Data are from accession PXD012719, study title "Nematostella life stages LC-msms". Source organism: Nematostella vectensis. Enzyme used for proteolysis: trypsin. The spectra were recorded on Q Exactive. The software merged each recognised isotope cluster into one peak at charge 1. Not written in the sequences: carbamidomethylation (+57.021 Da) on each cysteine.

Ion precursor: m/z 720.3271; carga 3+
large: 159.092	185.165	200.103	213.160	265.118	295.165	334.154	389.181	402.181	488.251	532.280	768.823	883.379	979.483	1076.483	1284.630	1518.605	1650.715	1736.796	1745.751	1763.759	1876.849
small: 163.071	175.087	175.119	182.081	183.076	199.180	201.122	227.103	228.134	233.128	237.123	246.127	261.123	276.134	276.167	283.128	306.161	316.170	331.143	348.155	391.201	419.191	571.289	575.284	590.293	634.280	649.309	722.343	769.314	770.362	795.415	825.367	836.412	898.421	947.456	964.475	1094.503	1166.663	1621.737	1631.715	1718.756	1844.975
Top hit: FWYHMYGPHTDTLNLYT
Estimated confidence: 80%
Measured neutral mass: 2157.959 Da
Fragment annotation: 283.128: y2 +YT | 334.154: b2 +FW | 634.280: b4 +YH | 768.823: b12(2+) | 825.367: b13(2+) +L | 1763.759: b14 +N | 1876.849: b15 +L | 265.118: y2-H2O | 1518.605: b12-H2O | 1631.715: b13-H2O | 1745.751: b14-H2O | 306.161: a2 | 391.201: internal NLY | 159.092: immonium W